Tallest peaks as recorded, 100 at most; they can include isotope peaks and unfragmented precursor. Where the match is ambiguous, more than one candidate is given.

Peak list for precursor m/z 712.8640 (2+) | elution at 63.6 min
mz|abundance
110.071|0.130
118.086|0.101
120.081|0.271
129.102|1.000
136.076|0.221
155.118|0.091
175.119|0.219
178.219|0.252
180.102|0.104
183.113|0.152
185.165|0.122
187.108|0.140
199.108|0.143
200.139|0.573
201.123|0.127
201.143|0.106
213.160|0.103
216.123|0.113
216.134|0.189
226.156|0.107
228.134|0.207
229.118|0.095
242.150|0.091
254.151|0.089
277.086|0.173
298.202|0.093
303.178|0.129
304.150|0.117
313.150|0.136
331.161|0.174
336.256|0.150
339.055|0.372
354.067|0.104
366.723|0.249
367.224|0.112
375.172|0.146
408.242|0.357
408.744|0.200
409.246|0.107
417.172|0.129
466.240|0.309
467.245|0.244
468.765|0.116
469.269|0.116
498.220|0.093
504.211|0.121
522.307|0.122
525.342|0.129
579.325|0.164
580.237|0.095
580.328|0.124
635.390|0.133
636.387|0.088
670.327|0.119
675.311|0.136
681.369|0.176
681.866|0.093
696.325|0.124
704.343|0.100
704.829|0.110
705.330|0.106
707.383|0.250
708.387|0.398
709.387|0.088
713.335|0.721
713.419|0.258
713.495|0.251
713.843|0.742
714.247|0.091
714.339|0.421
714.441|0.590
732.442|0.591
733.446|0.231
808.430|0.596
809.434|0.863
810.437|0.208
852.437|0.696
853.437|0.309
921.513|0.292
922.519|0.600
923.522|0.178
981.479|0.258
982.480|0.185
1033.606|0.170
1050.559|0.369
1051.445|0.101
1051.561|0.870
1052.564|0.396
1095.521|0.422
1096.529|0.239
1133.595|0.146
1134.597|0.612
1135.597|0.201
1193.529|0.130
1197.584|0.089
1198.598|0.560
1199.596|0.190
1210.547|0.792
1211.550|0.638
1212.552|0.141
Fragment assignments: 175.119 = y1 +R | 303.178 = y2 +Q | 466.240 = y3 +Y | 579.325 = y4 +I | 707.383 = y5 +Q | 808.430 = y6 +T | 921.513 = y7 +L | 1050.559 = y8 +E | 1197.584 = y9 +M[+15.9949] | 228.134 = b2 +NL | 375.172 = b3 +M[+15.9949] | 504.211 = b4 +E | 1133.595 = y9-CH4SO | 200.139 = a2 | 704.343 = p-NH3^2 | 136.076 = imm. Y | 201.143 = a2 iso1 | 580.328 = y4 iso1
Best match: NLM[+15.9949]ELTQIYQR - high, 99%
Molecular formula: C61H101N17O20S
Calculated monoisotopic mass: 1423.7130 Da
Precursor error: +0.3 ppm
Explained intensity: 17%
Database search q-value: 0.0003
Source protein: Apolipoprotein L3 (APOL3, O95236)
Position in protein: 385-395
Observed mass: 1423.713 Da
Residues the ladder does not order: N1-L2

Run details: The sample was prepared from Homo sapiens. Digestion: none; peptides measured without protease treatment. Instrument = Orbitrap Fusion Lumos; fragmentation = HCD.